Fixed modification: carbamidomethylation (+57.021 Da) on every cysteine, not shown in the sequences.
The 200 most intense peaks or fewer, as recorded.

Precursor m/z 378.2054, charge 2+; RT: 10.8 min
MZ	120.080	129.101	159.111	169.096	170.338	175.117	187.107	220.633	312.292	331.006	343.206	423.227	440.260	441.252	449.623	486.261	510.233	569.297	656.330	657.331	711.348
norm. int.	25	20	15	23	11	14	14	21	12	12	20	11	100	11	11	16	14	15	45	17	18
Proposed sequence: VSEPPAR
Confidence: 99%
Modifications: none
Formula: C32H54N10O11
Calculated monoisotopic mass: 754.3974 Da
Mass error: -1.5 ppm
Cleavages seen: 5 of 6
Neutral mass: 754.396 Da
Stretches of unproven order: P5-A6
Ion assignments: 440.260: y4; 656.330: y6; 169.096: b2-H2O; 220.633: y4++; 343.206: y3; 657.331: y6 M+1; 569.297: y5; 159.111: a2; 187.107: b2; 175.117: y1; 423.227: y4-NH3

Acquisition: Enzymatic digestion was performed using trypsin. Spectra were acquired by HCD fragmentation; the instrument was Orbitrap Exploris 480.